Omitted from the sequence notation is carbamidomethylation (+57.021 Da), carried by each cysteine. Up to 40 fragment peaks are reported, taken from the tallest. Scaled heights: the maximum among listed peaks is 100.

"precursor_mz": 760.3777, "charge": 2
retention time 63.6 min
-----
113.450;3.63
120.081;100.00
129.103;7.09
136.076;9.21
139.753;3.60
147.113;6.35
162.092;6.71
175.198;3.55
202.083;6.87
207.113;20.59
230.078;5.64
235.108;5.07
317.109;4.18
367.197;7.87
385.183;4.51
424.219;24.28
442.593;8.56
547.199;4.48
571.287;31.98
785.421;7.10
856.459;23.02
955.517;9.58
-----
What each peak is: 120.081: Imm-F, 129.103: y1-H2O+, 136.076: Imm-Y, 147.113: y1+, 202.083: int(SN), 207.113: a2+, 230.078: int(ND), 235.108: b2+, 317.109: int(SND), 367.197: y3+, 424.219: y4+, 571.287: y5+, 785.421: y7+, 856.459: y8+, 955.517: y9+
Putative IDs:
1. FSNDTVATLFGGYK [0.99]
Modified residues: none
Precursor error: +3.5 ppm
Bond coverage: 8 of 13
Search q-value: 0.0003
Protein: ABC3 transporter permease C-terminal domain-containing protein (HMPREF9195_02080, A0AA87NKJ6)
Position in protein: 454-467
Order not fixed by the main ion series: F1-S2, N3-T5, T8-L9, G12-Y13

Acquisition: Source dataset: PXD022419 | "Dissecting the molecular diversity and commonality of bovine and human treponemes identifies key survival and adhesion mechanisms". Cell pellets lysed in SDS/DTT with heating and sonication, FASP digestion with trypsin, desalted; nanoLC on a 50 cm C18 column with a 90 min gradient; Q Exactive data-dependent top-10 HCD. Experimental condition: material: cell pellet. Digestion of the proteins employed trypsin. Instrument | Q Exactive.